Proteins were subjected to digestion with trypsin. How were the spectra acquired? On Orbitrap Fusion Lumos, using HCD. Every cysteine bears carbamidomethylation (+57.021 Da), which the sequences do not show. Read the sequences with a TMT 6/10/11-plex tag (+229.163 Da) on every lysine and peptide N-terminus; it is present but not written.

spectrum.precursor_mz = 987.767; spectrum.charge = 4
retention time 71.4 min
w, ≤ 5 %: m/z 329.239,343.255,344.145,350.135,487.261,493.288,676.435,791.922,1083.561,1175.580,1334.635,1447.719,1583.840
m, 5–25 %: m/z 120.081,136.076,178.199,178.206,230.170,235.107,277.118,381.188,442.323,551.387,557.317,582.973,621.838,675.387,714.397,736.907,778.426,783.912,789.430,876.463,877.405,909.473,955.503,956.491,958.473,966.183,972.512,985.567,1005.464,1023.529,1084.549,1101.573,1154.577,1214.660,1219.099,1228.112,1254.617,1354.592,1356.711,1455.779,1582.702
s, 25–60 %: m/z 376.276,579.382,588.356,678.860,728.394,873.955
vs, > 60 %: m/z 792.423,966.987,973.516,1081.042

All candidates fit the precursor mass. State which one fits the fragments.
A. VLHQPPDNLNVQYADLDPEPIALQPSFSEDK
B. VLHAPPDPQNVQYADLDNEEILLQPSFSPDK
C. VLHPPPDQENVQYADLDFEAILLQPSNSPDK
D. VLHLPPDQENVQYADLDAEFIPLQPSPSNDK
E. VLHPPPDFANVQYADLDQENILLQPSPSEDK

C
The counts of b and y ions that match are 5 for A, 7 for B, 31 for C, 10 for D and 7 for E.

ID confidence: 99%
Fragment annotation: 120.081 (imm. F) | 136.076 (imm. Y) | 230.170 (whole tag) | 235.107 (internal YA) | 277.118 (internal FE) | 329.239 (b1) | 344.145 (internal DLD) | 350.135 (internal YAD) | 376.276 (y1) | 442.323 (b2) | 487.261 (y7^2) | 493.288 (b7^2) | 551.387 (a3) | 557.317 (b8^2) | 579.382 (b3) | 588.356 (y3) | 621.838 (b9^2) | 675.387 (y4) | 676.435 (b4) | 678.860 (b10^2) | 728.394 (b11^2) | 783.912 (b12-NH3^2) | 789.430 (y5) | 792.423 (b12^2) | 873.955 (b13^2) | 876.463 (y6) | 909.473 (b14^2) | 955.503 (y7-H2O) | 956.491 (y7-NH3) | 958.473 (b15-NH3^2) | 966.987 (b15^2) | 973.516 (y7) | 985.567 (b7) | 1023.529 (b16^2) | 1081.042 (b17^2) | 1083.561 (y8-H2O) | 1084.549 (y8-NH3) | 1101.573 (y8) | 1154.577 (b18^2) | 1214.660 (y9) | 1219.099 (b19^2) | 1254.617 (b20^2) | 1356.711 (b10) | 1455.779 (b11) | 1583.840 (b12)